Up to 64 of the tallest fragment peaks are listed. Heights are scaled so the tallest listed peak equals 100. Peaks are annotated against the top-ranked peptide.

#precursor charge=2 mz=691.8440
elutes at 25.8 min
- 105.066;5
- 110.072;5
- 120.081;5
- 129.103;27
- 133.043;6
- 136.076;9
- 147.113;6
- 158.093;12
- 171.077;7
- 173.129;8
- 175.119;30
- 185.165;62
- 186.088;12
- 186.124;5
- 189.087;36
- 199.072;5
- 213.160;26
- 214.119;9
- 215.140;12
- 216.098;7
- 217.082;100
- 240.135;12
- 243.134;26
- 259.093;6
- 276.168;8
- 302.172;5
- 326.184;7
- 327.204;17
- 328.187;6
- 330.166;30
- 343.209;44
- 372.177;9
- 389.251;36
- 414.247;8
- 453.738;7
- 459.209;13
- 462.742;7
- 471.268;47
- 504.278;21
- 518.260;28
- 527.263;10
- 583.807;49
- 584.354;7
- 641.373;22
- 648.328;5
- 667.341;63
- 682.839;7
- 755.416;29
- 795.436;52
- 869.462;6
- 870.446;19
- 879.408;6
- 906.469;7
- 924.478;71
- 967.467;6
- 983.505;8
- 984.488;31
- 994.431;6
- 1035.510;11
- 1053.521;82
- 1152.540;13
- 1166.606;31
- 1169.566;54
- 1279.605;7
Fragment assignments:
| m/z | ion |
|---|---|
| 136.076 | immonium Y |
| 158.093 | y1-17 |
| 175.119 | y1 |
| 189.087 | a2 |
| 199.072 | b2-18 |
| 215.140 | internal LT |
| 217.082 | b2 |
| 243.134 | internal EI |
| 259.093 | internal EE |
| 276.168 | y2 |
| 302.172 | a3 |
| 330.166 | b3 |
| 372.177 | internal EIE |
| 389.251 | y3 |
| 453.738 | y7-18^2+ |
| 459.209 | b4 |
| 462.742 | y7^2+ |
| 504.278 | y4 |
| 518.260 | y8-18^2+ |
| 527.263 | y8^2+ |
| 583.807 | y9^2+ |
| 648.328 | y10^2+ |
| 667.341 | y5 |
| 682.839 | p-18^2+ |
| 795.436 | y6 |
| 879.408 | b7 |
| 906.469 | y7-18 |
| 924.478 | y7 |
| 994.431 | b8 |
| 1035.510 | y8-18 |
| 1053.521 | y8 |
| 1166.606 | y9 |
Possible identities: {"SEIEEKYDLTR": "high"}
Mods: none | Molecular formula: C59H95N15O23 | Mass error: +0.7 ppm | Bonds covered: 10 of 10 | Measured neutral mass: 1381.673 Da | Order not fixed by the main ion series: none

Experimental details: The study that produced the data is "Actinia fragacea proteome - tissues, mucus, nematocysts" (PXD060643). Species sampled: Actinia fragacea. Sample details: extract: SDT buffer protein extract, trypsin digest. Digest: trypsin. The measurements used Q Exactive HF as the mass spectrometer and HCD for fragmentation.